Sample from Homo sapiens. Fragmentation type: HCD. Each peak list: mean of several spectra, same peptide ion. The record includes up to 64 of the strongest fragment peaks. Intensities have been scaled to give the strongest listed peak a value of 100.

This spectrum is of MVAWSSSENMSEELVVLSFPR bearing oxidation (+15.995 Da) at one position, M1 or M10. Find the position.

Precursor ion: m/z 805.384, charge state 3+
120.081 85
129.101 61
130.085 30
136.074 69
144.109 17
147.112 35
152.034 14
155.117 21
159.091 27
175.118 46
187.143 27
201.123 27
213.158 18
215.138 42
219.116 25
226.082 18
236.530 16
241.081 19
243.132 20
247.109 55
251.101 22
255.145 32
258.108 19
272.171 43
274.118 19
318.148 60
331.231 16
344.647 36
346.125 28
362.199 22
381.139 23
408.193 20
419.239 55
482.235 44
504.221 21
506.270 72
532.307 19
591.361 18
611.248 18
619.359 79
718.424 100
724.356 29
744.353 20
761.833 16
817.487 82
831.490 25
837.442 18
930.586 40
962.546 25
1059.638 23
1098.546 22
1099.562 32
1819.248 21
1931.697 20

M(ox)VAWSSSENMSEELVVLSFPR, with M1 as the site. With the modification on M1 there is a fit to b2 at 247.109, b3 at 318.148 and b4 at 504.221; with it on M10 there is not.

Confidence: 0.99
Fragment matches: 175.118: y1, 272.171: y2, 419.239: y3, 506.270: y4, 619.359: y5, 718.424: y6, 817.487: y7, 930.586: y8, 1059.638: y9, 247.109: b2, 318.148: b3, 504.221: b4, 255.145: y2-NH3, 219.116: a2, 201.123: LS internal, 213.158: LV internal, 215.138: EL-CO internal, 243.132: EL internal, 274.118: WS internal, 346.125: SEE internal, 120.081: Imm-F, 159.091: Imm-W